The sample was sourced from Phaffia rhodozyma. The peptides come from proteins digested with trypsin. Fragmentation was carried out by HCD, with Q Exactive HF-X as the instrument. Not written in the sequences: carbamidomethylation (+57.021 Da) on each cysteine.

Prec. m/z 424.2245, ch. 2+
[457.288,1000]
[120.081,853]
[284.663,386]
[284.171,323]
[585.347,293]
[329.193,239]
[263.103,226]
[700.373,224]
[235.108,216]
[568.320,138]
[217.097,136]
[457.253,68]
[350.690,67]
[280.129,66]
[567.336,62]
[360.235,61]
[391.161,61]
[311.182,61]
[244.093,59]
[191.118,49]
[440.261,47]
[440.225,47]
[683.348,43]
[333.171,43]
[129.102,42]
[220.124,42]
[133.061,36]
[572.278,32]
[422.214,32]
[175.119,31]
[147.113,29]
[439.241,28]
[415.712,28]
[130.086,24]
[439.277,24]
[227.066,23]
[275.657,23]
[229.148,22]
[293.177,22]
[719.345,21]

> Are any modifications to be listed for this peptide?
Modifications to report: none.

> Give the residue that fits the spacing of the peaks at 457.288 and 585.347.
The residue mass of glutamine (Q) is 128.059, which matches the gap of 128.059.

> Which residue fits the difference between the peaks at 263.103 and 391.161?
The match is glutamine (Q): gap 128.058, residue mass 128.059.

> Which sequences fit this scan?
FDQPGRK
Estimated probability: 99%

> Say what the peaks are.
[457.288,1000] y4
[120.081,853] imm(F)
[284.663,386] y5-17(2+)
[284.171,323] unknown
[585.347,293] y5
[329.193,239] unknown
[263.103,226] b2
[700.373,224] y6
[235.108,216] a2
[568.320,138] y5-17
[217.097,136] unknown
[457.253,68] unknown
[350.690,67] y6(2+)
[280.129,66] unknown
[567.336,62] unknown
[360.235,61] y3
[391.161,61] b3
[311.182,61] internal PGR
[244.093,59] internal DQ
[191.118,49] unknown
[440.261,47] y4-17
[440.225,47] unknown
[683.348,43] y6-17
[333.171,43] unknown
[129.102,42] y1-18
[220.124,42] unknown
[133.061,36] unknown
[572.278,32] unknown
[422.214,32] unknown
[175.119,31] unknown
[147.113,29] y1
[439.241,28] internal QPGR
[415.712,28] prec-17(2+)
[130.086,24] y1-17
[439.277,24] y4-18
[227.066,23] unknown
[275.657,23] unknown
[229.148,22] y4(2+)
[293.177,22] y5(2+)
[719.345,21] unknown

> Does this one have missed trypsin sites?
Number missed: 1, directly after R6.